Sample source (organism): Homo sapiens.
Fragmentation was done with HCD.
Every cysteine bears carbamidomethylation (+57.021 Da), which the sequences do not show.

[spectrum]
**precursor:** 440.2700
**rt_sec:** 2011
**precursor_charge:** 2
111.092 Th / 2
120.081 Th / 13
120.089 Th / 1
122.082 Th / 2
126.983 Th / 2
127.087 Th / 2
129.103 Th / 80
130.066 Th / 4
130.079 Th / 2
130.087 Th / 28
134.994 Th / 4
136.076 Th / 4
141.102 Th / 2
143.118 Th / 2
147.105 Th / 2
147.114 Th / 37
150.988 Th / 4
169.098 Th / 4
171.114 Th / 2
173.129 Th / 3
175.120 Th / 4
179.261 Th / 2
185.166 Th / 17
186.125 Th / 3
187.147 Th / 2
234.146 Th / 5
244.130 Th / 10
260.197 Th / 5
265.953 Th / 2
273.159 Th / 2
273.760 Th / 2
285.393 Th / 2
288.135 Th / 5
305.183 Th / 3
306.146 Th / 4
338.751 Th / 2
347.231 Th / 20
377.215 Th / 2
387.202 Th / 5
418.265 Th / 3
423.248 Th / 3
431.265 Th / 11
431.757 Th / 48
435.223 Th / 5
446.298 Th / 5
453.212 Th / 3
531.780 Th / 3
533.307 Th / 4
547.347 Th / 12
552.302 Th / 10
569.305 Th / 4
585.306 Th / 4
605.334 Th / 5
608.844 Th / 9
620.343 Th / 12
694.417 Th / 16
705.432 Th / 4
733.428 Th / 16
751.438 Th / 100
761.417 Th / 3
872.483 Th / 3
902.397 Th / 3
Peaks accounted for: y_1 +K 147.114, y_2 +L 260.197, y_3 +S 347.231, y_4 +V 446.298, y_5 +T 547.347, y_6 +F 694.417, y_7 +G 751.438, b_2 +KG 186.125, b_5 +FTV 533.307, b_6 +S 620.343, b_7 +L 733.428, y_1-H2O 129.103, y_1-NH3 130.087, b_2-NH3 169.098, a_7 705.432, precursor-H2O^2 431.265, precursor-NH3^2 431.757, int(GFT-H2O) 288.135, int(GFT) 306.146, int(FTVS) 435.223, imm. F 120.081
Possible identities:
1) KGFTVSLK - 99%
Mods: none; Error: +3.3 ppm; Matched intensity: 74%; Cleavages seen: 7 of 7; Species: Homo sapiens; Order not fixed by the main ion series: none